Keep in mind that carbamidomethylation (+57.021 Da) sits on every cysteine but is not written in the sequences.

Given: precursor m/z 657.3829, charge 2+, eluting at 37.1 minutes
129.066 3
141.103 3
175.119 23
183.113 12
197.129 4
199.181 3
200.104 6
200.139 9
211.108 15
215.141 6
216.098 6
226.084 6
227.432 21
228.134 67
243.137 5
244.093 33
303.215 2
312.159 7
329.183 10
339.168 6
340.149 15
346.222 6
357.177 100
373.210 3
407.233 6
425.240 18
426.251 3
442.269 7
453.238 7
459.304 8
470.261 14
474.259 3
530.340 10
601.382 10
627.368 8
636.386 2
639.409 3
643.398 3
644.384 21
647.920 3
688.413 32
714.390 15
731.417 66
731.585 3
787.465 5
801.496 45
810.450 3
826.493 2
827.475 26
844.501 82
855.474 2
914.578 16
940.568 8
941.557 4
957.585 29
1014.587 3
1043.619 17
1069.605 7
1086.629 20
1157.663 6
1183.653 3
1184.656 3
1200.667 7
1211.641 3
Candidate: INEILSNALK(+43.01)R
Match probability: 90%
Formula: C56H100N18O18
Calculated mass: 1312.7463 Da
Precursor error: +3.8 ppm
Intensity explained: 70%
Cleavages seen: 10 of 10
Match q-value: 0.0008
Source protein: Heterogeneous nuclear ribonucleoprotein M (HNRNPM, P52272)
Residues: 372-382
Taxon: Homo sapiens
Precursor neutral mass: 1312.751 Da
Fragment matches:
y(1) 175.119
a(2) 200.139
b(2)-NH3 211.108
internal EI-CO 215.141
internal NE-CO 216.098
internal NE-H2O 226.084
b(2) 228.134
internal EI 243.137
internal NE 244.093
a(3) 329.183
b(3)-H2O 339.168
b(3)-NH3 340.149
y(2) 346.222
b(3) 357.177
a(4) 442.269
b(4)-NH3 453.238
y(3) 459.304
b(4) 470.261
y(4) 530.340
y(5) 644.384
y(6)-NH3 714.390
y(6) 731.417
y(7)-H2O 826.493
y(7)-NH3 827.475
y(7) 844.501
y(8) 957.585
y(9)-NH3 1069.605
y(9) 1086.629
y(10)-NH3 1183.653
y(10)-NH3 13C 1184.656
y(10) 1200.667

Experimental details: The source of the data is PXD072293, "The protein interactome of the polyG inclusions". Material from Homo sapiens was analysed. HEK293T nuclei treated with DNase/RNase, washed with 2 M NaCl and 4% sarcosyl, ultracentrifuged to an insoluble inclusion fraction; trypsin digestion; label-free LC-MS/MS. Experimental condition: strain: HEK293T; material: cells; genotype: nuclear polyG-EGFP overexpression; treatment: transfection with polyG-EGFP plasmid; time: 48 hours post transfection; extract: purified sarcosyl-insoluble inclusion fraction. Protease used: trypsin. Setup: timsTOF Pro, HCD.